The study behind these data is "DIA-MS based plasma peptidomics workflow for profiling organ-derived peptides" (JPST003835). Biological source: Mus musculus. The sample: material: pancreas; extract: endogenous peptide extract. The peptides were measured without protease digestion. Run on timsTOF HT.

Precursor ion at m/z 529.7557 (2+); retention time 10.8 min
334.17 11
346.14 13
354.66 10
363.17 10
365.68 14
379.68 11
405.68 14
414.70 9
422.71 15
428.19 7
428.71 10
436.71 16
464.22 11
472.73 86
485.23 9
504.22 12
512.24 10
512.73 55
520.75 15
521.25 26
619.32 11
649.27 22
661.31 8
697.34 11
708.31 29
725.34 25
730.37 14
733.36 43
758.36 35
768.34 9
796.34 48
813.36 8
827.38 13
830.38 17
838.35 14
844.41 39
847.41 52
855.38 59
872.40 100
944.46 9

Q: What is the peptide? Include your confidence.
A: NPNNREFPA
ID confidence: 99%

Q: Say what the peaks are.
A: {"y3": 334.17, "y5": 619.32, "y6": 733.36, "y7": 847.41, "y8": 944.46, "y8++": 472.73, "b6": 725.34, "b6++": 363.17, "b7": 872.40, "b7++": 436.71, "b8++": 485.23, "y7-NH3": 830.38, "y8-NH3++": 464.22, "b6-NH3": 708.31, "b6-NH3++": 354.66, "b7-NH3": 855.38, "b7-NH3++": 428.19, "a6": 697.34, "a7": 844.41, "parent-H2O++": 520.75, "parent-NH3++": 521.25, "PNNREF internal": 758.36}

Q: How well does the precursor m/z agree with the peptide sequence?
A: The computed m/z is 529.7543; the error is therefore +2.6 ppm.

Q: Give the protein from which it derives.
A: Pancreatic alpha-amylase 2a5 (Amy2a5, P00688), residues 135 to 143 (not unique: other genes encoding it, 3).

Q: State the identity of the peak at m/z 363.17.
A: Ion b6++ is the peak at m/z 363.17: the first 6 residues (NPNNRE), charge 2+.